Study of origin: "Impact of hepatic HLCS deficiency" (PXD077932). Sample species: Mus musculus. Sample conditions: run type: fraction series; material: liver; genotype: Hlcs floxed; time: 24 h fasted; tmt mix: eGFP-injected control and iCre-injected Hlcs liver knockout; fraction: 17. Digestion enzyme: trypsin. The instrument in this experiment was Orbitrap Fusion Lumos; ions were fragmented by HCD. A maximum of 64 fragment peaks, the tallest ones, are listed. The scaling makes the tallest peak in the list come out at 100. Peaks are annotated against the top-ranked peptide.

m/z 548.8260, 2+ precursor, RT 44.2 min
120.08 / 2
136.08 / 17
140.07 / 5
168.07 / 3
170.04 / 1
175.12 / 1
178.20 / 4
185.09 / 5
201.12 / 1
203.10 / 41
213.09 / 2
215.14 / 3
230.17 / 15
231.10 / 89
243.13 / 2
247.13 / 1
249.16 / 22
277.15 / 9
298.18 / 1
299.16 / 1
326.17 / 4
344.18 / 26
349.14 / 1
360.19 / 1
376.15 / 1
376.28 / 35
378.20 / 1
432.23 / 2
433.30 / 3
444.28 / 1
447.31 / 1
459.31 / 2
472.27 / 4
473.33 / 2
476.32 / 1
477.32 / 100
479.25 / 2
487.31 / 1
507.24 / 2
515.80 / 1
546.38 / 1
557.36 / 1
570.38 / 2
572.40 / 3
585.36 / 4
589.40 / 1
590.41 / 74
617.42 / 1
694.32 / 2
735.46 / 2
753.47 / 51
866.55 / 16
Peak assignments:
- 136.08: immonium Y
- 203.10: a2
- 213.09: b2-H2O
- 215.14: int. IT
- 230.17: whole tag
- 231.10: b2
- 243.13: int. EL
- 249.16: int. LY-CO
- 277.15: int. LY
- 326.17: b3-H2O
- 344.18: b3
- 360.19: int. YIT-H2O
- 376.28: y1
- 378.20: int. YIT
- 459.31: y2-H2O
- 477.32: y2
- 479.25: a4
- 507.24: b4
- 572.40: y3-H2O
- 590.41: y3
- 735.46: y4-H2O
- 753.47: y4
- 866.55: y5
Putative peptide: TELYITK(+229.16)
Match confidence: almost certain
Cleavages seen: 5 of 6
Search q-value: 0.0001
Protein match: 11-beta-hydroxysteroid dehydrogenase 1 (Hsd11b1, P50172)
Location: 199-205
Protein's organism: Mus musculus
Stretches of unproven order: T1-E2